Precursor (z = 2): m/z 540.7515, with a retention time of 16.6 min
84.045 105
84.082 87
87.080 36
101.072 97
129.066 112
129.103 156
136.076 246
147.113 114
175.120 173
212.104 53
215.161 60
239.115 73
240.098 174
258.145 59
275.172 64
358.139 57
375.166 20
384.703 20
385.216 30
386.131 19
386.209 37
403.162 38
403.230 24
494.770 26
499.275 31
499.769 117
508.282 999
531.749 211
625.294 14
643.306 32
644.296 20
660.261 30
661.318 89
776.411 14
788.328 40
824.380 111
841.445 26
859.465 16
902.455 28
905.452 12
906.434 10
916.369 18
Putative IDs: {"QQYEEQQK": "99%"}
Chemical formula: C45H69N13O18
Error: +0.1 ppm
Bonds covered: 5 of 7
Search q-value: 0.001
Order not fixed by the main ion series: none
Annotation:
ion	m/z
Imm-Y	136.076
precursor-H2O^2	531.749
b2-NH3	240.098
y1-H2O	129.103
y1	147.113
y6	824.380
Imm-E-H2O	84.045
a1	101.072
y5	661.318
Imm-K-NH3	84.082
b2-H2O	239.115
y2	275.172
y2-NH3	258.145
b6-H2O	788.328
b3-NH3	403.162
y5-H2O	643.306
b5-H2O	660.261
y3	403.230
y5-NH3	644.296

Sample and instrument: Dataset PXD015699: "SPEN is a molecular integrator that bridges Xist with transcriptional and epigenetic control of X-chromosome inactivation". The sample was sourced from Mus musculus. The sample: material: nuclear extract; extract: GFP-trap immunoprecipitate. The protease here was trypsin. The mass spectrometer used was Q Exactive HF-X, with HCD as the fragmentation method.